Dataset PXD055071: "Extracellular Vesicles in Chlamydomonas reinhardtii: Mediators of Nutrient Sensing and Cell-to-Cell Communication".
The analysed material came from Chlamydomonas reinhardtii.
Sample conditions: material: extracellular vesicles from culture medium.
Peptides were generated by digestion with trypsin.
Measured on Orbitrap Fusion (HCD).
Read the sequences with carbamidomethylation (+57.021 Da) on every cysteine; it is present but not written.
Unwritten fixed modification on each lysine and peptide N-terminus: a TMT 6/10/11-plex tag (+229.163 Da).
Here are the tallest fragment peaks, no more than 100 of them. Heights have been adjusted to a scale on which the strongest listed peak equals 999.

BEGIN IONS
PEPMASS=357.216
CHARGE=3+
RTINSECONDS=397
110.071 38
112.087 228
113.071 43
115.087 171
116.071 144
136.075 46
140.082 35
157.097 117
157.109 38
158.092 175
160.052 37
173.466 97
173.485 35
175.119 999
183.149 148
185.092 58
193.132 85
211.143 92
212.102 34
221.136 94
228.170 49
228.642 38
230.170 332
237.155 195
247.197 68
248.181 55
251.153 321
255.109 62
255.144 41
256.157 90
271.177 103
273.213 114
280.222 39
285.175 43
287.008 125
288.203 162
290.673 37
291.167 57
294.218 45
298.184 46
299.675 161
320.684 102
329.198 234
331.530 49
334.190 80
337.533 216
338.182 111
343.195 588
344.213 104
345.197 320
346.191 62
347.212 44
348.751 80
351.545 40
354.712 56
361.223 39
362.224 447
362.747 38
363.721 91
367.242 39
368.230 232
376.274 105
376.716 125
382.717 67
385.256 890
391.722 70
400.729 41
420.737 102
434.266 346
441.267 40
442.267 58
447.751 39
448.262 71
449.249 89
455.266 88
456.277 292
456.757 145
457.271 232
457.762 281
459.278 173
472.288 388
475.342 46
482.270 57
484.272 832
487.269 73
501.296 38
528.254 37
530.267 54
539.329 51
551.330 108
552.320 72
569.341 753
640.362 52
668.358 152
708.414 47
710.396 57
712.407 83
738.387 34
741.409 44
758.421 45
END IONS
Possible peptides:
#1 DRPSPLR, very strong
Formula: C43[13C]4H81N14[15N]O13; Intensity explained: 55%; Bonds covered: 6 of 6; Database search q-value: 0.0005; Protein match: Polycystin cation channel PKD1/PKD2 domain-containing protein (CHLRE_13g569550v5, A0A2K3CZJ6); Residues: 4209-4215; Taxon: Chlamydomonas reinhardtii; Neutral mass: 1068.626 Da; Stretches of unproven order: none
Labelled peaks:
- y1, 175.12
- y3, 385.26
- b2-NH3, 484.27
- y5, 569.34
- b4++, 343.20
- y4, 472.29
- cleaved tag, 230.17
- b2++, 251.15
- b1, 345.20
- y3-NH3, 368.23
- Imm-R-NH3, 112.09
- y1-NH3, 158.09
- y2, 288.20
- b4-NH3, 668.36
- internal-PL-CO, 183.15
- internal-PS-CO, 157.10
- y5-H2O, 551.33
- y2-NH3, 271.18
- internal-PL, 211.14
- y4-NH3, 455.27
- y3++, 193.13
- b4-H2O++, 334.19
- b6++, 448.26
- b5++, 391.72
- b5-H2O++, 382.72
- internal-PS, 185.09
- b3-NH3++, 291.17
- y6-NH3++, 354.71
- y6-NH3, 708.41
- y5++, 285.18
- y1-H2O, 157.11
- b2, 501.30
- b3-H2O++, 290.67